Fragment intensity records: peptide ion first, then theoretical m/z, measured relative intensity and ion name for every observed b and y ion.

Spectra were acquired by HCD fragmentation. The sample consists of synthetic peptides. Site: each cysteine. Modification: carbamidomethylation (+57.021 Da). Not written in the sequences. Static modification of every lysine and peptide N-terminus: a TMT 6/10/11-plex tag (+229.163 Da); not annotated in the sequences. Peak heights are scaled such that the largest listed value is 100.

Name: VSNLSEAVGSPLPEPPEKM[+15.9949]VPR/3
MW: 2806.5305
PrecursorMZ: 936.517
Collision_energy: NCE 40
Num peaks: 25
175.119 11 y1
272.172 12 y2
329.239 20 b1
371.240 5 y3
416.271 10 b2
438.270 2 y5²⁺
518.276 2 y4
530.314 41 b3
551.318 3 y7²⁺
599.844 28 y8²⁺
643.398 46 b4
712.892 7 y10²⁺
730.430 30 b5
859.472 79 b6
861.477 3 y13²⁺
930.509 100 b7
1029.578 30 b8
1086.599 25 b9
1101.629 3 y7
1145.638 14 b18²⁺
1173.631 28 b10
1198.682 11 y8
1270.684 2 b11
1383.768 5 b12
1424.777 8 y10

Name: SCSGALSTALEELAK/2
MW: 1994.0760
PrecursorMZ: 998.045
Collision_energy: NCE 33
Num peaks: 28
317.202 30 b1
376.276 100 y1
447.313 68 y2
477.233 26 b2
560.397 49 y3
564.265 23 b3
621.286 22 b4
689.440 40 y4
692.323 61 b5
805.408 52 b6
818.482 31 y5
892.440 30 b7
931.566 23 y6
993.487 21 b8
1002.603 29 y7
1064.524 31 b9
1103.651 21 y8
1177.608 23 b10
1190.683 36 y9
1303.767 16 y10
1306.651 21 b11
1374.804 4 y11
1431.826 9 y12
1435.694 23 b12
1518.858 6 y13
1548.778 10 b13
1619.815 7 b14
1678.888 4 y14

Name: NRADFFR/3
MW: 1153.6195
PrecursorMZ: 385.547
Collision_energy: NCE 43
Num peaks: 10
175.119 57 y1
250.661 19 b2²⁺
286.179 4 b3²⁺
322.187 21 y2
343.693 100 b4²⁺
406.214 1 y6²⁺
469.256 40 y3
584.283 13 y4
655.320 8 y5
686.378 2 b4

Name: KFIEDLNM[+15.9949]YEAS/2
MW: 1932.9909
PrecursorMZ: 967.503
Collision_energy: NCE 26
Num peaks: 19
106.050 1 y1
177.087 1 y2
306.130 1 y3
469.193 2 y4
587.428 7 b1
602.871 8 b6²⁺
616.228 2 y5
659.892 31 b7²⁺
730.271 2 y6
733.410 66 b8²⁺
814.942 40 b9²⁺
843.355 2 y7
879.463 100 b10²⁺
914.981 56 b11²⁺
976.623 6 b4
1091.650 12 b5
1204.734 6 b6
1318.777 7 b7
1465.812 2 b8

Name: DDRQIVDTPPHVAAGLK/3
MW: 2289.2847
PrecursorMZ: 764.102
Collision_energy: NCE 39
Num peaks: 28
308.666 15 b3²⁺
345.197 41 b1
372.696 20 b4²⁺
376.276 86 y1
429.238 14 b5²⁺
460.224 19 b2
462.795 5 y7²⁺
478.772 10 b6²⁺
489.360 14 y2
536.285 100 b7²⁺
546.381 46 y3
559.848 10 y9²⁺
586.809 20 b8²⁺
616.325 11 b3
617.418 39 y4
635.335 40 b9²⁺
683.862 19 b10²⁺
688.456 73 y5
744.384 5 b4
752.391 14 b11²⁺
787.524 32 y6
857.468 5 b5
924.583 8 y7
956.536 4 b6
973.555 4 y16²⁺
1021.636 8 y8
1071.563 33 b7
1172.611 6 b8